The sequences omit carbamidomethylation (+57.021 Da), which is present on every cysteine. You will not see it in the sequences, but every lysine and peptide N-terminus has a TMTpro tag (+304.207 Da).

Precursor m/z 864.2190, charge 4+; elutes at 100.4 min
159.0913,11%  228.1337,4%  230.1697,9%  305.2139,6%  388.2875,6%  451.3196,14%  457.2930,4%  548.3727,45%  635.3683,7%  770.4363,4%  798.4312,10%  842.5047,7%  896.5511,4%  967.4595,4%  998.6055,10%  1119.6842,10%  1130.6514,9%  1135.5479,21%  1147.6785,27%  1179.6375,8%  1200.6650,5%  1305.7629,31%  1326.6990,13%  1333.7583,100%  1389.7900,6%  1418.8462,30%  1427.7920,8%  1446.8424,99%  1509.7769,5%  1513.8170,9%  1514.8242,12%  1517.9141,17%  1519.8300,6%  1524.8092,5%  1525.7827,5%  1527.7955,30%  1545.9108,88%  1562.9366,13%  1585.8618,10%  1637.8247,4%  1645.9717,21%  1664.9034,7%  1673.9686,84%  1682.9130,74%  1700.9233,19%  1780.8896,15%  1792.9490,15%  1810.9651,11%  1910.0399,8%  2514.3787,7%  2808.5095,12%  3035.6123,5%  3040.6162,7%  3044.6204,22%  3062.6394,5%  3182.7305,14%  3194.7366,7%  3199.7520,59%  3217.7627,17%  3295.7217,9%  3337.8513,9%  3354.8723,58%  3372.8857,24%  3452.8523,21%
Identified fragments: 1333.7583 = b8, 1446.8424 = b9, 1545.9108 = b10, 1673.9686 = b11, 1682.9130 = y15-H3PO4, 548.3727 = y2, 1305.7629 = a8, 1418.8462 = a9, 1147.6785 = b7, 1645.9717 = a11, 1517.9141 = a10, 1780.8896 = y15, 451.3196 = y1, 1514.8242 = y13-H3PO4, 2808.5095 = b24-H3PO4, 159.0913 = imm. W, 1810.9651 = y16-H3PO4, 1119.6842 = a7, 998.6055 = y7-H3PO4, 1585.8618 = y14-H3PO4, 1130.6514 = b7-NH3, 1910.0399 = y17-H3PO4, 1427.7920 = y12-H3PO4, 1179.6375 = b19(2+), 842.5047 = y6-H3PO4, 2514.3787 = b20, 305.2139 = whole tag, 1200.6650 = y9-H3PO4, 1509.7769 = y25-H2O(2+), 457.2930 = b5(2+), 896.5511 = b5-NH3, 228.1337 = int. VQ
Peptide candidates: {"LIRPEYAWIVQPASGAVSDRPGAS[Phospho]PK": "almost certain"}
PTMs: phosphorylation on S24; Theoretical neutral mass: 3452.8467 Da; Mass error: +0.1 ppm; Protein match: Nuclear pore complex protein Nup160 (Nup160, Q9Z0W3); Residues: 1100-1125; Organism: Mus musculus; Precursor neutral mass: 3452.847 Da

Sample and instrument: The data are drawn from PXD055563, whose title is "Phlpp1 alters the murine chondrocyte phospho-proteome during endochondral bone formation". The specimen is from Mus musculus. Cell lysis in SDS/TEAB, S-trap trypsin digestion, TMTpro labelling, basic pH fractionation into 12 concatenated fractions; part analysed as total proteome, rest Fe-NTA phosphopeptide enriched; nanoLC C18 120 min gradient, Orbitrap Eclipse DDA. Experimental condition: material: chondrocytes; extract: phosphopeptide enriched (Fe-NTA); fraction: 03. The protein sample was treated with trypsin for digestion.